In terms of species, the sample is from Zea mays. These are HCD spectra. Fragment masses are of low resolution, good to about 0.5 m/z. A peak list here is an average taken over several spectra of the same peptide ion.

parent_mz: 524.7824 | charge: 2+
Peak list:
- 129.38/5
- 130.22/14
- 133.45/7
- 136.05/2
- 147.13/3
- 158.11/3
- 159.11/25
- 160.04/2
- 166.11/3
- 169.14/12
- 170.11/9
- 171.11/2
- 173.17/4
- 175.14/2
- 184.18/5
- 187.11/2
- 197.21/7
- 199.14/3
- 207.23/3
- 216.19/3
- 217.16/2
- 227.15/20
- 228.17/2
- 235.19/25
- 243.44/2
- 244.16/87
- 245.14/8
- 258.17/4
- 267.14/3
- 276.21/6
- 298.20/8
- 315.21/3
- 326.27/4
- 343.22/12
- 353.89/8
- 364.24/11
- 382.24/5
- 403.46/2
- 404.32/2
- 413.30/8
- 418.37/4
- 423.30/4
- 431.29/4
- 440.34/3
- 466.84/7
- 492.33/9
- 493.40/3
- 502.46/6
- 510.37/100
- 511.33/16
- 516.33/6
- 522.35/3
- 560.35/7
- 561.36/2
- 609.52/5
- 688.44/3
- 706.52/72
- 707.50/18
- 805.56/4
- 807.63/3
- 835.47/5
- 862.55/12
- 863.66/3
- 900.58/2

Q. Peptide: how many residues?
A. Peptide length = 9 residues.

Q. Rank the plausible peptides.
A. WGVPVPHEK, probability 0.99

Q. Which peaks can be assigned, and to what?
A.
- 130.22: y1-17
- 147.13: y1
- 216.19: a2
- 227.15: b2-17
- 244.16: b2
- 258.17: y2-18
- 276.21: y2
- 315.21: a3
- 343.22: b3
- 413.30: y3
- 440.34: b4
- 492.33: y4-18
- 510.37: y4
- 511.33: y4 iso1
- 688.44: y6-18
- 706.52: y6
- 707.50: y6 iso1
- 805.56: y7
- 862.55: y8
- 863.66: y8 iso1